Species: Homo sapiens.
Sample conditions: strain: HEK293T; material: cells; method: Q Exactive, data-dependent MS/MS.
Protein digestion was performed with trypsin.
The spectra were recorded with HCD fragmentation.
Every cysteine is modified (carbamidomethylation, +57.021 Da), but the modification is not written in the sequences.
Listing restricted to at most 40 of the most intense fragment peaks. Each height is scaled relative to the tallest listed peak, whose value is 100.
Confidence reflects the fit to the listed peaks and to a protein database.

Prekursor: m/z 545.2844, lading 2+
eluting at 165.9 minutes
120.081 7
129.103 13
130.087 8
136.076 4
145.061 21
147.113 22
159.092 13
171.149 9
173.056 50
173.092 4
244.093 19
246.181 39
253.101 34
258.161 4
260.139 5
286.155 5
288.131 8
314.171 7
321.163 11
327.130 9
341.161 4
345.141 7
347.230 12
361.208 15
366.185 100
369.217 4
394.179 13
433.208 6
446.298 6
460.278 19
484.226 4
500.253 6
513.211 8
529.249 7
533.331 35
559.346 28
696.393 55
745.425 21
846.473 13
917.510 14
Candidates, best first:
  (carb)-EATWVVDVK (0.99)
Formula: C49H76N12O16; Monoisotopic mass: 1088.5502 Da; Error: +3.7 ppm; Taxon: Homo sapiens; Order not fixed by the main ion series: none
Fragment matches:
* 173.056 = b1+
* 246.181 = y2+
* 559.346 = y5+
* 147.113 = y1+
* 145.061 = a1+
* 745.425 = y6+
* 460.278 = y4+
* 244.093 = b2+
* 361.208 = y3+
* 917.510 = y8+
* 129.103 = y1-H2O+
* 846.473 = y7+
* 159.092 = immonium W
* 327.130 = b3-H2O+
* 130.087 = y1-NH3+
* 513.211 = b4-H2O+
* 345.141 = b3+
* 314.171 = internal VVD
* 500.253 = internal WVVD
* 286.155 = internal WV
* 258.161 = internal WV-CO
* 173.092 = internal AT